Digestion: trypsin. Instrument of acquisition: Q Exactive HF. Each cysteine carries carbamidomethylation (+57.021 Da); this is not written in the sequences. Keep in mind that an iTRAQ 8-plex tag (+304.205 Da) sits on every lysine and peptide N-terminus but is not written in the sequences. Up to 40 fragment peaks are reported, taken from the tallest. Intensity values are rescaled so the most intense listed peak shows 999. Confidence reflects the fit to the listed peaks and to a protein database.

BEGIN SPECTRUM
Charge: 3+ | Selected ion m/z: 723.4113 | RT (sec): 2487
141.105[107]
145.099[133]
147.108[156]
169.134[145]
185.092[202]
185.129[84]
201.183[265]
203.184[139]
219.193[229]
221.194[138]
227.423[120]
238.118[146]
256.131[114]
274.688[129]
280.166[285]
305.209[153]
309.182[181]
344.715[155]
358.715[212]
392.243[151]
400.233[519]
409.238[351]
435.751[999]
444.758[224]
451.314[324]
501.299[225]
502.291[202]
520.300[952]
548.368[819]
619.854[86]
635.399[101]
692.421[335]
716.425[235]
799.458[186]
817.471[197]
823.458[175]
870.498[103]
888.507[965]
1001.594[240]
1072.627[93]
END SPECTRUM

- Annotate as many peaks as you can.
  451.314 [y1+ +K]; 548.368 [y2+ +P]; 274.688 [y2++]; 635.399 [y3+ +S]; 692.421 [y4+ +G]; 823.458 [y5+ +M]; 392.243 [b1+ +S]; 520.300 [b2+ +Q]; 716.425 [b4+ +PV]; 817.471 [b5+ +T]; 888.507 [b6+ +A]; 1001.594 [b7+ +I]; 1072.627 [b8+ +A]; 502.291 [b2-H2O+]; 799.458 [b5-H2O+]; 870.498 [b6-H2O+]; 185.092 [int(SP)]; 185.129 [int(AI)]; 305.209 [whole tag]

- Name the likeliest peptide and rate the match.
  #1 SQPVTAIATTAMGSPK (prob. 99%)

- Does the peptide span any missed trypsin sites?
  The peptide contains none.